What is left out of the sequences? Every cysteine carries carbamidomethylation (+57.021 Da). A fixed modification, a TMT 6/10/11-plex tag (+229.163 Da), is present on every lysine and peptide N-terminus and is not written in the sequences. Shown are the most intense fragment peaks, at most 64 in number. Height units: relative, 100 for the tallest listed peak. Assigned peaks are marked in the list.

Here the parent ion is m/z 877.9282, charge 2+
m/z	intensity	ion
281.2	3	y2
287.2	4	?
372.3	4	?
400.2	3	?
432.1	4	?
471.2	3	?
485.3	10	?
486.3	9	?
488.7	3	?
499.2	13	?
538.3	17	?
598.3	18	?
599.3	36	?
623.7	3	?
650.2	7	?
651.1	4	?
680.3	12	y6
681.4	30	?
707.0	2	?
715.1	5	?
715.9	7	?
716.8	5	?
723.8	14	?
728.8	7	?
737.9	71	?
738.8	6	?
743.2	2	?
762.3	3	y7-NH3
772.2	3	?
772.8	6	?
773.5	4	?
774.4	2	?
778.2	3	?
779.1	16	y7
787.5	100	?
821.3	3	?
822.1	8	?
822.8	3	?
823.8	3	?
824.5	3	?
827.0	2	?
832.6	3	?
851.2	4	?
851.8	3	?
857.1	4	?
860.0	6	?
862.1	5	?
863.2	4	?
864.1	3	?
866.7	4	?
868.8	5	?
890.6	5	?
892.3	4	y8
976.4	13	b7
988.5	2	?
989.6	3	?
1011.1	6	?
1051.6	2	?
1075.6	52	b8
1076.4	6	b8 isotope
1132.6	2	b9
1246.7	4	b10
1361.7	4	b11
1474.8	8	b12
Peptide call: EADGNM(ox)LVGNDIVY
P(correct): 99%
Modified residues: oxidation on M6; Matched intensity: 21%; Backbone bonds with an ion: 7 of 13; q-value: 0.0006; Protein: Glyceraldehyde-3-phosphate dehydrogenase (GAPDH3, A0SNX1); Residues: 69-82; Neutral mass: 1753.842 Da

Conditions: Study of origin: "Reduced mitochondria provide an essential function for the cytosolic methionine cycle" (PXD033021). Sample species: Paratrimastix pyriformis. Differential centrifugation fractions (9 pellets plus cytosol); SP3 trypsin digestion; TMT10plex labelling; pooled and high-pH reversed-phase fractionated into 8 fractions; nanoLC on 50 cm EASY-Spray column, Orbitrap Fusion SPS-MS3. Conditions of this sample: material: cells; tmt channels: differential centrifugation subcellular fractions (LOPIT). Protein digestion was performed with trypsin. Fragmentation by CID; spectra measured on Orbitrap Fusion. Fragments were measured at unit resolution, so match them within 0.5 m/z.